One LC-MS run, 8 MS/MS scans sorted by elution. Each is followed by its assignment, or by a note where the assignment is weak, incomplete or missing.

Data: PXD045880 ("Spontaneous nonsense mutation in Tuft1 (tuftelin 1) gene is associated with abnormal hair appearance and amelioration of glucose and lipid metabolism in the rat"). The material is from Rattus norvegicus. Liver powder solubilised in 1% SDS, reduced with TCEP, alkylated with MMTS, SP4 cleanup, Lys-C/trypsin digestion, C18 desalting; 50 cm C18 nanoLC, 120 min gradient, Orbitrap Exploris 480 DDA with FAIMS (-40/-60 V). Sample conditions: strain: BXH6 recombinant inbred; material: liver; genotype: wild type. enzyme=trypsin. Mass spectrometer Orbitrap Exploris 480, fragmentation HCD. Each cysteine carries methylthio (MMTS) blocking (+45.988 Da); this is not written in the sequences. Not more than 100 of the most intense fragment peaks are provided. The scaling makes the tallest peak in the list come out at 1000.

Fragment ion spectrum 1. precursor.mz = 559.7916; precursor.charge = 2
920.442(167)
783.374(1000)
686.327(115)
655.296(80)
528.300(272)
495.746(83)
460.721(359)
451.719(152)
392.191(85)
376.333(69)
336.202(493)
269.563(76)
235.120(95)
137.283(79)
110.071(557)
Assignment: VVHPHRPCK (prob. 90%)
Peak assignments:
- 110.071: Imm-H
- 235.120: int HP
- 336.202: b(3)
- 392.191: y(6)++
- 460.721: y(7)++
- 686.327: y(5)
- 783.374: y(6)
- 920.442: y(7)

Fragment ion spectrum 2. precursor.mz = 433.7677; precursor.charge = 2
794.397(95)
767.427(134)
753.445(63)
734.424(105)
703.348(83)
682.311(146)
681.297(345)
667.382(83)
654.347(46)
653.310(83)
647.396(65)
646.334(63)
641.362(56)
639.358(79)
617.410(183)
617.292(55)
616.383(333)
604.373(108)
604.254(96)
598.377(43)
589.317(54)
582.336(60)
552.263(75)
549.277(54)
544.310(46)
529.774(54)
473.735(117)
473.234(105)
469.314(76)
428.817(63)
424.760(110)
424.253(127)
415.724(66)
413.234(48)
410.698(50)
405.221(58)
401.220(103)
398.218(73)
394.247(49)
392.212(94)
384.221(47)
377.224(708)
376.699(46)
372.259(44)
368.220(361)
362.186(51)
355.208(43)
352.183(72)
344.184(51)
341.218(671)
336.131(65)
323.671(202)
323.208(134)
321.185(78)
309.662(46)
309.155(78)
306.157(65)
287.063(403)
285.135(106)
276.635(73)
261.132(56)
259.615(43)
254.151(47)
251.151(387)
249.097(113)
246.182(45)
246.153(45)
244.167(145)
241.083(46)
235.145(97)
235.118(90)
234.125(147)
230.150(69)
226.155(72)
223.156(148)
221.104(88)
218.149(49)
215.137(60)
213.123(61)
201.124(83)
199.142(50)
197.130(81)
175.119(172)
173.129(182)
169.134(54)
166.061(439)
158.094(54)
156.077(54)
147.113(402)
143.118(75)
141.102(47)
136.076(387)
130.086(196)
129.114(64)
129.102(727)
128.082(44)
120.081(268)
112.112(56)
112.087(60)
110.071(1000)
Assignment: IHFKPPK (prob. 99%)
Peak assignments:
- 110.071: Imm-H
- 120.081: Imm-F
- 129.102: y(1)-H2O
- 130.086: y(1)-NH3
- 147.113: y(1)
- 223.156: a(2)
- 226.155: y(2)-H2O
- 244.167: y(2)
- 251.151: b(2)
- 323.208: y(3)-H2O
- 341.218: y(3)
- 377.224: y(6)++
- 398.218: b(3)
- 424.760: precursor-H2O++
- 469.314: y(4)
- 616.383: y(5)
- 753.445: y(6)

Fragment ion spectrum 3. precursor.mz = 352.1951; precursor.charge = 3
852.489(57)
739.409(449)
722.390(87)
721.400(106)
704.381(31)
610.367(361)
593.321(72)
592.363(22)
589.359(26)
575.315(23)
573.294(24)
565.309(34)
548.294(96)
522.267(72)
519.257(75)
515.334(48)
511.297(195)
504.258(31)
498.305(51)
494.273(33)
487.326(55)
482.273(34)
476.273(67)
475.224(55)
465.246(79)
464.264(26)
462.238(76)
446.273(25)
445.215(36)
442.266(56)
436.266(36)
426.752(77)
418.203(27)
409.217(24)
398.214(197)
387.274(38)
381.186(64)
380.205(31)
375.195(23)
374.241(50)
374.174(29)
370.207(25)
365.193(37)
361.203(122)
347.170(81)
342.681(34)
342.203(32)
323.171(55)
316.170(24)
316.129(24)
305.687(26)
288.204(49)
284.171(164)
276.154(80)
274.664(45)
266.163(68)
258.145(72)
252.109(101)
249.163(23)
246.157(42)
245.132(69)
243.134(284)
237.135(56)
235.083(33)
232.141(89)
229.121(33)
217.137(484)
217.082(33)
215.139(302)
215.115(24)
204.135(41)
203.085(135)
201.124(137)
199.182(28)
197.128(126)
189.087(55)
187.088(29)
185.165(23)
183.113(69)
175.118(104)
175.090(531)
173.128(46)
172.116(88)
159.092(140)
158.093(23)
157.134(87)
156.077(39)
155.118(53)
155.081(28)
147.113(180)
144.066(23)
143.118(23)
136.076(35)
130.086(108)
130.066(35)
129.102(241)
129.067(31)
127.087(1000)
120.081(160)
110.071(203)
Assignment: AMIEVINHK (prob. 99%)
Peak assignments:
- 110.071: Imm-H
- 129.102: y(1)-H2O
- 130.086: y(1)-NH3
- 147.113: y(1)
- 175.090: a(2)
- 203.085: b(2)
- 266.163: y(2)-H2O
- 284.171: y(2)
- 305.687: y(5)++
- 316.170: b(3)
- 342.203: int IEV
- 361.203: y(6)-H2O++
- 365.193: int INH
- 370.207: y(6)++
- 374.174: int MIE
- 380.205: y(3)-H2O
- 381.186: y(3)-NH3
- 398.214: y(3)
- 426.752: y(7)++
- 445.215: b(4)
- 464.264: int VINH
- 494.273: y(4)-NH3
- 511.297: y(4)
- 610.367: y(5)
- 721.400: y(6)-H2O
- 722.390: y(6)-NH3
- 739.409: y(6)
- 852.489: y(7)

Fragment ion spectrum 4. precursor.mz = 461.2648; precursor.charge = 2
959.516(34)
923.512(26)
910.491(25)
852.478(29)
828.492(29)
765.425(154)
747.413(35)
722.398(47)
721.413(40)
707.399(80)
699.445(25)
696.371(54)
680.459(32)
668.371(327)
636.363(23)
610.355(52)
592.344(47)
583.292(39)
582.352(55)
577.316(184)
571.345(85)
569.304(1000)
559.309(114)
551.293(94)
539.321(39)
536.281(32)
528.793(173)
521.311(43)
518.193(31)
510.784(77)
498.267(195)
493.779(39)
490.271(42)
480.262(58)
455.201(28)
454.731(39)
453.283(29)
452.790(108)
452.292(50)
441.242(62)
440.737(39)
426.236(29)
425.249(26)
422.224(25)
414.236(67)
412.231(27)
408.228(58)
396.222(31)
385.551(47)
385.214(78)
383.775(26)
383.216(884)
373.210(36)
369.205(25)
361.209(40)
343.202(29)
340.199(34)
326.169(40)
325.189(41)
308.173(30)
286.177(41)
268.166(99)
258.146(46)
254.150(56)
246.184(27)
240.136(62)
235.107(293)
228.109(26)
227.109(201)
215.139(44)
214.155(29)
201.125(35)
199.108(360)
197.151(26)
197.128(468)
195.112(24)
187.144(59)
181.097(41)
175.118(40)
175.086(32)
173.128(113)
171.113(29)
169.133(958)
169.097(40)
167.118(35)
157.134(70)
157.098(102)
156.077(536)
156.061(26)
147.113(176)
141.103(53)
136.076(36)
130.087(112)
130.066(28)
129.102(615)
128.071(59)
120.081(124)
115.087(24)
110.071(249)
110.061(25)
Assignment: SIQIPAHR (prob. 30%); alternatively something else (prob. 70%)
Peak assignments:
- 110.071: Imm-H
- 173.128: a(2)
- 175.118: y(1)
- 201.125: b(2)
- 361.209: y(6)++
- 383.216: y(3)
- 480.262: y(4)
- 521.311: b(5)-H2O
- 539.321: b(5)
- 592.344: b(6)-H2O
- 610.355: b(6)
- 721.413: y(6)
- 747.413: b(7)

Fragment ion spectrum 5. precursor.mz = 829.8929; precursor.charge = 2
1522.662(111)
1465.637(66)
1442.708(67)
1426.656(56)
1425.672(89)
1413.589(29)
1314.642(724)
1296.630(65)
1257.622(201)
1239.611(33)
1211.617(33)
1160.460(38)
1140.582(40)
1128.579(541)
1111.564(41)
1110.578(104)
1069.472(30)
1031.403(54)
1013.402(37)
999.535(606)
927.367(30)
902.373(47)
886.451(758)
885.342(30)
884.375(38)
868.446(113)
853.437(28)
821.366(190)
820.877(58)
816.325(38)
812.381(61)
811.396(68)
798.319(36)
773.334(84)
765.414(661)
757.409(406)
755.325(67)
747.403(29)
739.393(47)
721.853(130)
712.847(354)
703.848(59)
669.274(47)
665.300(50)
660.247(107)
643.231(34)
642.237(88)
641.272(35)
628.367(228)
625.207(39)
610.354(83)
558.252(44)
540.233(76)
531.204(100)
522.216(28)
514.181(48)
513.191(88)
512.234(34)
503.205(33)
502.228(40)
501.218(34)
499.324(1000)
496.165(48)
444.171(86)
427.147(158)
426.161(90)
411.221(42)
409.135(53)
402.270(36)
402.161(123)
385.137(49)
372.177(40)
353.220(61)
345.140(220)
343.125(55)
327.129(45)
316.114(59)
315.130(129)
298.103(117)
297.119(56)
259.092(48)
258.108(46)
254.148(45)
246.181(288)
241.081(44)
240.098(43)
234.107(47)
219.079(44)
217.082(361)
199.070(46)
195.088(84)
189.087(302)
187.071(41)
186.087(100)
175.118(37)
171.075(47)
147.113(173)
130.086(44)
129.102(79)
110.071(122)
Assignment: SEQGEELEEEPGVVK (prob. 99%)
Peak assignments:
- 129.102: y(1)-H2O
- 130.086: y(1)-NH3
- 147.113: y(1)
- 186.087: int QG
- 187.071: int GE
- 189.087: a(2)
- 199.070: b(2)-H2O
- 217.082: b(2)
- 240.098: int EQ-H2O
- 241.081: int EE-H2O
- 246.181: y(2)
- 254.148: int PGV
- 258.108: int EQ
- 259.092: int EE
- 297.119: int EQG-H2O
- 298.103: int GEE-H2O
- 315.130: int EQG
- 316.114: int GEE
- 327.129: b(3)-H2O
- 345.140: b(3)
- 353.220: int PGVV
- 372.177: int EEL
- 385.137: b(4)-NH3
- 402.161: b(4)
- 402.270: y(4)
- 444.171: int EQGE
- 499.324: y(5)
- 501.218: int EELE
- 503.205: a(5)
- 513.191: b(5)-H2O
- 514.181: b(5)-NH3
- 531.204: b(5)
- 610.354: y(6)-H2O
- 628.367: y(6)
- 642.237: b(6)-H2O
- 660.247: b(6)
- 712.847: y(13)-H2O++
- 721.853: y(13)++
- 739.393: y(7)-H2O
- 755.325: b(7)-H2O
- 757.409: y(7)
- 773.334: b(7)
- 868.446: y(8)-H2O
- 885.342: b(8)-NH3
- 886.451: y(8)
- 902.373: b(8)
- 999.535: y(9)
- 1013.402: b(9)-H2O
- 1110.578: y(10)-H2O
- 1128.579: y(10)
- 1160.460: b(10)
- 1239.611: y(11)-H2O
- 1257.622: y(11)
- 1296.630: y(12)-H2O
- 1314.642: y(12)
- 1413.589: b(13)
- 1425.672: y(13)-NH3
- 1442.708: y(13)

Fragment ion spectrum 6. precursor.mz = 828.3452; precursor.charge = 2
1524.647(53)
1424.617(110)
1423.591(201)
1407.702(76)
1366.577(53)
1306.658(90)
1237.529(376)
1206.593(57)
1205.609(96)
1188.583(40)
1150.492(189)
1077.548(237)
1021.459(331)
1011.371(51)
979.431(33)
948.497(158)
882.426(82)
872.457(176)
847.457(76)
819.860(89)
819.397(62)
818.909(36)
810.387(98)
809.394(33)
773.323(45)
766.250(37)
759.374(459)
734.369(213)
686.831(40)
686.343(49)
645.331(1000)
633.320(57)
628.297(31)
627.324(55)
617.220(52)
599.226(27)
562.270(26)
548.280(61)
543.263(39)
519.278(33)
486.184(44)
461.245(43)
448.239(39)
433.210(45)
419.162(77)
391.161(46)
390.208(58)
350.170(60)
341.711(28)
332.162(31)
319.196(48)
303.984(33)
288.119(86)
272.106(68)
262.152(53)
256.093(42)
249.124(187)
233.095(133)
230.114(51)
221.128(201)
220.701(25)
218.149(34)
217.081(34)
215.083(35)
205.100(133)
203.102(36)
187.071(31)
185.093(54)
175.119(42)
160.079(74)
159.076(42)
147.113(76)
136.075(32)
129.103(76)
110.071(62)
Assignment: MTGESECLNPSAQSR (prob. 99%)
Peak assignments:
- 159.076: int TG
- 175.119: y(1)
- 185.093: int PS
- 187.071: int GE
- 205.100: a(2)
- 215.083: b(2)-H2O
- 217.081: int ES
- 233.095: b(2)
- 262.152: y(2)
- 272.106: b(3)-H2O
- 288.119: int TGE
- 390.208: y(3)
- 391.161: a(4)
- 419.162: b(4)
- 461.245: y(4)
- 548.280: y(5)
- 617.220: b(6)-H2O
- 627.324: y(6)-H2O
- 628.297: y(6)-NH3
- 645.331: y(6)
- 759.374: y(7)
- 872.457: y(8)
- 1011.371: b(9)
- 1021.459: y(9)
- 1150.492: y(10)
- 1237.529: y(11)
- 1366.577: y(12)
- 1423.591: y(13)
- 1524.647: y(14)

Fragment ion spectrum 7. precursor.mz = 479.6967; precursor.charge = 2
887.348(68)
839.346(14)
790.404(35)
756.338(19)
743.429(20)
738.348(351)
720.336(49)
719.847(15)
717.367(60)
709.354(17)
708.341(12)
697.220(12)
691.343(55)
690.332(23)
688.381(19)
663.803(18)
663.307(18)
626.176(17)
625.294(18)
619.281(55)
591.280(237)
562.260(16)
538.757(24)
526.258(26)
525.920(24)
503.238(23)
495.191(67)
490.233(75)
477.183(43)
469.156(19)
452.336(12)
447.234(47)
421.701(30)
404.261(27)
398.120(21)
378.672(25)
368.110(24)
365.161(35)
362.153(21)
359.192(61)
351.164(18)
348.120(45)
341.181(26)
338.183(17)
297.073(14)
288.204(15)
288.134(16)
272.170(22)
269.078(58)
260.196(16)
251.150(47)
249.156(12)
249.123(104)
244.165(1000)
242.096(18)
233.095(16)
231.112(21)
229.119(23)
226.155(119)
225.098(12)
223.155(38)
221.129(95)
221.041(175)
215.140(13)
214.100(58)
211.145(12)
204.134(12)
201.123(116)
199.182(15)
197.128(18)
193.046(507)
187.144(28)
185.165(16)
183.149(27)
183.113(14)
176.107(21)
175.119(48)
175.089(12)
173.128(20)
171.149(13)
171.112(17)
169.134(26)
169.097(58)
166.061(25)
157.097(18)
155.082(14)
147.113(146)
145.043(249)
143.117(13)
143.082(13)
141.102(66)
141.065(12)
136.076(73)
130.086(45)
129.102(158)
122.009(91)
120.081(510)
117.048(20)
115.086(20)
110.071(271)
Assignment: ACFTMDPK (prob. 99%)
Peak assignments:
- 120.081: Imm-F
- 129.102: y(1)-H2O
- 130.086: y(1)-NH3
- 147.113: y(1)
- 193.046: a(2)
- 221.041: b(2)
- 221.129: int FT-CO
- 226.155: y(2)-H2O
- 231.112: int FT-H2O
- 233.095: int TM
- 244.165: y(2)
- 249.123: int FT
- 269.078: int CF-CO
- 297.073: int CF
- 341.181: y(3)-H2O
- 348.120: int TMD
- 359.192: y(3)
- 368.110: b(3)
- 398.120: int CFT
- 469.156: b(4)
- 490.233: y(4)
- 495.191: int FTMD
- 591.280: y(5)
- 697.220: b(6)-H2O
- 720.336: y(6)-H2O
- 738.348: y(6)
- 887.348: y(7)

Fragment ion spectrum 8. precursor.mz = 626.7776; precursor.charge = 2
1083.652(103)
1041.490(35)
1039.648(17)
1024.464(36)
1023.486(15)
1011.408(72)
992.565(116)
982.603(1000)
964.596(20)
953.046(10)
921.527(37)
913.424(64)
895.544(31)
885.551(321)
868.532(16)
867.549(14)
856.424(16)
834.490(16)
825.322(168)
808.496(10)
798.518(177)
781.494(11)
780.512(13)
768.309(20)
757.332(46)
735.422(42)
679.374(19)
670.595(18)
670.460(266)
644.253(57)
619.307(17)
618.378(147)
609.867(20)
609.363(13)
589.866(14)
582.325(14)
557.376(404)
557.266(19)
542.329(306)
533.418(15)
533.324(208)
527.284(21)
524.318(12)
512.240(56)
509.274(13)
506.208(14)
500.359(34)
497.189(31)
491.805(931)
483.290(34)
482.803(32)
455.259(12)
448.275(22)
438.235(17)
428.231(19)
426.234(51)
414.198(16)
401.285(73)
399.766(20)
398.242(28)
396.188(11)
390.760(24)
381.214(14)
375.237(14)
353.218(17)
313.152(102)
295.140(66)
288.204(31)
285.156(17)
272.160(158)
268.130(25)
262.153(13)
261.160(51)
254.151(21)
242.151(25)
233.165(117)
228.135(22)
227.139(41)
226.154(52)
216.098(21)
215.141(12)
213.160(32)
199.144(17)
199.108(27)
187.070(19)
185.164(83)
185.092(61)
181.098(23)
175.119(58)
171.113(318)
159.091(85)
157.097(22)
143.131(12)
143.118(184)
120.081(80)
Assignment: GALWGCEDISR (prob. 90%)
Peak assignments:
- 159.091: Imm-W
- 175.119: y(1)
- 242.151: b(3)
- 262.153: y(2)
- 375.237: y(3)
- 428.231: b(4)
- 506.208: y(8)++
- 619.307: y(5)
- 768.309: y(6)
- 825.322: y(7)
- 1011.408: y(8)
Apparently also in the isolation window: LVQGVIFSCGGK [z=2] - b(2) 213.160, b(4) 398.242, y(5) 497.189, y(6) 644.253, y(10) 1041.490